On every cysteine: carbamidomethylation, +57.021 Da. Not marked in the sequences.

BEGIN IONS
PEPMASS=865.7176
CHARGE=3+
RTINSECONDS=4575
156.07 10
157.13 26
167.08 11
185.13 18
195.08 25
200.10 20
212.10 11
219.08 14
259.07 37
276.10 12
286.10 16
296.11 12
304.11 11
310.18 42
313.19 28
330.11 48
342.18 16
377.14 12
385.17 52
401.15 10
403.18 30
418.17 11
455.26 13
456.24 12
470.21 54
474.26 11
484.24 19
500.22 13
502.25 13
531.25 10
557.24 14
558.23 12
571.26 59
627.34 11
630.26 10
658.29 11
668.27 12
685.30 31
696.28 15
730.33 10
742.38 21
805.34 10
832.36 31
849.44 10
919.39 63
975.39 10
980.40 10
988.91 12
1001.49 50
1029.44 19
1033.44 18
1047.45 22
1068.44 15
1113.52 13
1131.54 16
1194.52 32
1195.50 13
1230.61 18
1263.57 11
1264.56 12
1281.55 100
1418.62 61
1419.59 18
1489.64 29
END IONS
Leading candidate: LAQM[+15.9949]AAQDNFAHSFQSFNTCYK
Confidence: near certain, 99%
Also possible: none
Modified residues: oxidation on M4 | Formula: C113H163N31O36S2 | Source protein: Mitochondrial-processing peptidase subunit beta (g.26414, A0A1B6GLP2) | Protein positions: 321-342 | Neutral mass: 2594.131 Da | Order not shown by the fragments: L1-A2, A6-F10, Y21-K22
Matched peaks: y2 at 310.18 | y3 at 470.21 | y4 at 571.26 | y5 at 685.30 | y6 at 832.36 | y7 at 919.39 | y8 at 1047.45 | y9 at 1194.52 | y10 at 1281.55 | y11 at 1418.62 | y12 at 1489.64 | y18++ at 1068.44 | b2 at 185.13 | b3 at 313.19 | b5 at 531.25 | y5-NH3 at 668.27 | y8-H2O at 1029.44 | y10-H2O at 1263.57 | y16-NH3++ at 988.91 | a2 at 157.13 | AQ internal at 200.10 | M[+15.9949]A internal at 219.08 | QM[+15.9949] internal at 276.10 | DNF internal at 377.14 | AQM[+15.9949]A internal at 418.17 | HSFQ internal at 500.22

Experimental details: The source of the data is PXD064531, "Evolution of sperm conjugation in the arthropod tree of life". The sample: organism: Cuerna striata; material: spermatostyles (pooled from several males); extract: SDS-PAGE gel slice, in-gel tryptic digest; fraction: gel slice 3. The protein sample was treated with trypsin for digestion. Mass spectrometer: Orbitrap Fusion Lumos.